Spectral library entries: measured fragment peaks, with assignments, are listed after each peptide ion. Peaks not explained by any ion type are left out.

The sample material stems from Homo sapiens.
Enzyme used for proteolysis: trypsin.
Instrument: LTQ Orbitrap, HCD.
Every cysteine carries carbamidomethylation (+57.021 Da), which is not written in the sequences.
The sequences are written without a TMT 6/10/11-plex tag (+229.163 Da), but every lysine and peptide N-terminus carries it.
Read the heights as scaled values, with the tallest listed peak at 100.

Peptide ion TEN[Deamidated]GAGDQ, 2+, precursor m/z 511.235
101.071 8 Q immonium
102.055 7 E immonium
145.061 6 N[Deamidated]G-CO internal
147.076 87 y1
173.056 12 N[Deamidated]G internal
230.170 14 cleaved tag
244.093 15 y2-H2O
245.077 15 y2-NH3
262.103 22 y2
301.115 6 y3-H2O
303.223 6 a1
319.125 4 y3
331.218 17 b1
432.266 8 a2
460.260 42 b2
557.277 5 b3-H2O
575.287 94 b3
604.313 11 a4
614.297 11 b4-H2O
632.308 100 b4
675.351 30 a5
685.335 6 b5-H2O
703.346 46 b5
732.372 5 a6
742.355 4 b6-H2O
760.367 37 b6
857.383 5 b7-H2O
875.394 57 b7
Confidence: 0.99